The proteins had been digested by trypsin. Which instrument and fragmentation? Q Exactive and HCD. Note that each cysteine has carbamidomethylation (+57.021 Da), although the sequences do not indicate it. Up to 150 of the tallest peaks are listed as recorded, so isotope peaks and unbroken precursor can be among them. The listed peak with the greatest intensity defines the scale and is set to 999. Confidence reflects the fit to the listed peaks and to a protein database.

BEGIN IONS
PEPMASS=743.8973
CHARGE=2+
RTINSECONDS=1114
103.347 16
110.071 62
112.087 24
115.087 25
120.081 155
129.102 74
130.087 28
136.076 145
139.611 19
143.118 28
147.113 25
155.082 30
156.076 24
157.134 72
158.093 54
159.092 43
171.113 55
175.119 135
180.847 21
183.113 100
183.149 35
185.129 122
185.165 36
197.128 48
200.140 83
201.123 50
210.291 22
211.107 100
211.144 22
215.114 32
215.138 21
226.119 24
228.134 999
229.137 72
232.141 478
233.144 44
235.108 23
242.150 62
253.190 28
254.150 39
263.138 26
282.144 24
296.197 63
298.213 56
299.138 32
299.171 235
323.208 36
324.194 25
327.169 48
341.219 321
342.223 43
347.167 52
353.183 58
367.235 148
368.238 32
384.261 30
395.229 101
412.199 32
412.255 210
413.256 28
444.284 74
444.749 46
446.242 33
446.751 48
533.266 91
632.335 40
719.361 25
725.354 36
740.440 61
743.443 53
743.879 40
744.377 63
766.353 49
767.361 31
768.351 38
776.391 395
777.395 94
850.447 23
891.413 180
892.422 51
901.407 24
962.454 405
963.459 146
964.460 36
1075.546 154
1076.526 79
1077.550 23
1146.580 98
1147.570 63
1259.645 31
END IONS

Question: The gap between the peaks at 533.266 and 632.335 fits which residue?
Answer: Delta = 99.069; match: valine (V) (residue mass 99.068).

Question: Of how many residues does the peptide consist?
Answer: The peptide is 15 residues long.

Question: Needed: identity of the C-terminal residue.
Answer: Residue: arginine (R).

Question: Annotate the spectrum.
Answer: b2 = 228.134; y2 = 232.141; y10 = 962.454; y8 = 776.391; b3 = 341.219; int(NLA) = 299.171; b4 = 412.255; y9 = 891.413; y11 = 1075.546; y10 isotope = 963.459; y1 = 175.119; int(LA) = 185.129; b4-NH3 = 395.229; b2-NH3 = 211.107; y12 = 1146.580; y8 isotope = 777.395; y5 = 533.266; a2 = 200.140; b2 isotope = 229.137; int(LA-CO) = 157.134; int(LAI) = 298.213; y1-NH3 = 158.093; y3 = 347.167; y9 isotope = 892.422; y2 isotope = 233.144; b3 isotope = 342.223; y6 = 632.335; y10 2nd isotope = 964.460; b3-H2O = 323.208; y4 = 446.242; y2-NH3 = 215.114; y13 = 1259.645; a4 = 384.261; b4 isotope = 413.256; y7 = 719.361; b3-NH3 = 324.194; Imm-R-NH3 = 112.087

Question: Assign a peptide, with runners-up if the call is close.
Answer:
1. LNLAIADGSVSVDGR, 99%